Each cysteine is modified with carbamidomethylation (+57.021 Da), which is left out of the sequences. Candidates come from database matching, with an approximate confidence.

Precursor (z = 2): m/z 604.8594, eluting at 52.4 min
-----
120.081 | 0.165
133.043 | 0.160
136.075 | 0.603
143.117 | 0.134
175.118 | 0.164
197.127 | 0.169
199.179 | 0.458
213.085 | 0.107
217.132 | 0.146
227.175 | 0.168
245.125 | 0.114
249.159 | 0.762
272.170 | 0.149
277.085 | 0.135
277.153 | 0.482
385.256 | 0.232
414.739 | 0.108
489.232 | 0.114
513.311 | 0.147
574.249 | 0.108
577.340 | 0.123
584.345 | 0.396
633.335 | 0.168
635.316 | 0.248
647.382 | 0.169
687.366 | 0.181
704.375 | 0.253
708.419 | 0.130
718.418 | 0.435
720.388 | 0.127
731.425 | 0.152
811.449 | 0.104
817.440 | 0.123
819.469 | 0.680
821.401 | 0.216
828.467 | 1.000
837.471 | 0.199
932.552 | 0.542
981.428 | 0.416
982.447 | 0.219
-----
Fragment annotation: imm. Y = 136.075, y1 = 175.118, a2 = 249.159, b2 = 277.153, y3 = 385.256, y5 = 647.382, y6 = 718.418, y7 = 819.469, y8 = 932.552
Best candidate: YLLTAYVPIR
Assignment confidence: 0.90
Theoretical neutral mass: 1207.6965 Da
Explained intensity: 39%
Cleavages seen: 6 of 9
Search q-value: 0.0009
Organism: Caenorhabditis elegans
Observed mass: 1207.704 Da
Order taken from the database: Y1-L2, Y6-V7, P8-I9

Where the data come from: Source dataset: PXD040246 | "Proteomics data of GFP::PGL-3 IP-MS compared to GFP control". The sample comes from Caenorhabditis elegans. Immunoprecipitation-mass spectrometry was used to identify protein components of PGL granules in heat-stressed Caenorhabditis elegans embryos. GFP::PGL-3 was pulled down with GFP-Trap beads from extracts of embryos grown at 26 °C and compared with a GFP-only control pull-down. Experimental condition: material: embryos; treatment: heat stress (26 °C); extract: GFP-Trap immunoprecipitation. Proteolysis was carried out with trypsin. Setup: Orbitrap Exploris 480, HCD.